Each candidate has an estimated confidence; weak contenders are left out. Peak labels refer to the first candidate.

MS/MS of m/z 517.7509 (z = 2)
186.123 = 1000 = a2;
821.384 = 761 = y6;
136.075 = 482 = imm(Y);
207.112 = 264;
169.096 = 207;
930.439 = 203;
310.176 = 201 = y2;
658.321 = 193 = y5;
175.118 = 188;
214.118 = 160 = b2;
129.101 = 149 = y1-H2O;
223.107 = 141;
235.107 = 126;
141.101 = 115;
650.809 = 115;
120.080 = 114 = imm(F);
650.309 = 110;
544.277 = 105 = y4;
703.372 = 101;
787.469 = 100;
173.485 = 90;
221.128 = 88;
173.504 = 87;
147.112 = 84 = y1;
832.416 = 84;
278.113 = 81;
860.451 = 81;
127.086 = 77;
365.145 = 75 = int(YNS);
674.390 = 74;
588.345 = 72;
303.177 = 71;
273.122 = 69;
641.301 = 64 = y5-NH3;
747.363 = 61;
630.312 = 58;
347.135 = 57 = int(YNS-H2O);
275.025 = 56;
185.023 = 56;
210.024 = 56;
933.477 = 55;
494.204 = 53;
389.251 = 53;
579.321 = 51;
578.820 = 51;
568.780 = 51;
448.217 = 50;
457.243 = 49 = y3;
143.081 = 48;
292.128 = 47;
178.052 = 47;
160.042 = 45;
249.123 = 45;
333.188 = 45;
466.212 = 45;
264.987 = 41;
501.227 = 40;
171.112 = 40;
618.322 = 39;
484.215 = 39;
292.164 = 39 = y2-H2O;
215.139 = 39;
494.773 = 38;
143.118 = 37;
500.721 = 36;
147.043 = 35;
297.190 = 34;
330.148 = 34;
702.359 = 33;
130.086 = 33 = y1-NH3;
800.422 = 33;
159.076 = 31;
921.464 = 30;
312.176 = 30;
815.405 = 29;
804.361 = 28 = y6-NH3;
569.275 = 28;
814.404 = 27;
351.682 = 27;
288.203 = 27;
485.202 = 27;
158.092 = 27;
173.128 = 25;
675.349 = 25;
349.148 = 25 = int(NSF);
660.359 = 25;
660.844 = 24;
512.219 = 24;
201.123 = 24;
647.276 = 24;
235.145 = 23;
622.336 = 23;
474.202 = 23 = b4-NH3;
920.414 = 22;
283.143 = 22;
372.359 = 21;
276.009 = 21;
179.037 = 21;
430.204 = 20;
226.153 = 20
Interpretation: NVYNSFYK
Conf.: 0.99
Elemental formula: C49H67N11O14; Matched intensity: 44%; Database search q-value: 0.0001; Precursor neutral mass: 1033.487 Da; Residues the ladder does not order: N1-V2

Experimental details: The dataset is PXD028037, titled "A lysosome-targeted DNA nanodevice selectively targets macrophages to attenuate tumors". The sample was obtained from Mus musculus. Protease used: trypsin. Instrument and fragmentation method: Orbitrap Fusion Lumos, HCD.